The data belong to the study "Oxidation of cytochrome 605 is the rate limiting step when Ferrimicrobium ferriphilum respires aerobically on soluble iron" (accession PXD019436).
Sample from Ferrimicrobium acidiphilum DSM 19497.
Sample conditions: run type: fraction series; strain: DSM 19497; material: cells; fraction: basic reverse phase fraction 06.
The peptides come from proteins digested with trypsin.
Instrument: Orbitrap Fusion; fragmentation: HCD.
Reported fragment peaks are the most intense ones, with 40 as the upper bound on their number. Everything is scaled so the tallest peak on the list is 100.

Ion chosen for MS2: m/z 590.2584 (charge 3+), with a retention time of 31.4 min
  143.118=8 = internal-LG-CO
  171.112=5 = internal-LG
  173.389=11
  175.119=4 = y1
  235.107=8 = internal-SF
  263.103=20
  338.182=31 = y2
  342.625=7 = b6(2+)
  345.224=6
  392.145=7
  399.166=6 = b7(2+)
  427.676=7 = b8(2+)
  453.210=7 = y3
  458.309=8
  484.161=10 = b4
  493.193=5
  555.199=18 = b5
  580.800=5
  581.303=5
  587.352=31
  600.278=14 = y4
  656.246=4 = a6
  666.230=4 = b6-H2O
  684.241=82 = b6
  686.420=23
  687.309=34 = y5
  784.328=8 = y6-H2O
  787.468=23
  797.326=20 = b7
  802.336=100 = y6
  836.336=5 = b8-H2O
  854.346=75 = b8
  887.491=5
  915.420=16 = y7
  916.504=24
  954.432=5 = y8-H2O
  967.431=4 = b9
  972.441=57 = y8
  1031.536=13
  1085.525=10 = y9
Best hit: HADC[+57.0215]AELGIDSFDYR
Posterior probability: 99%
Mods: carbamidomethylation on C4
Monoisotopic mass: 1767.7522 Da
Precursor mass error: +0.6 ppm
Matched intensity: 75%
Organism: Ferrimicrobium acidiphilum
Order taken from the database: H1-C4
Likely interfering peptide: FDETVELAVR/2 at m/z 589.81, with 263.10 is b2 | 345.22 is y3 | 392.15 is b3 | 458.31 is y4 | 493.19 is b4 | 587.35 is y5 | 686.42 is y6 | 787.47 is y7 | 916.50 is y8 | 1031.54 is y9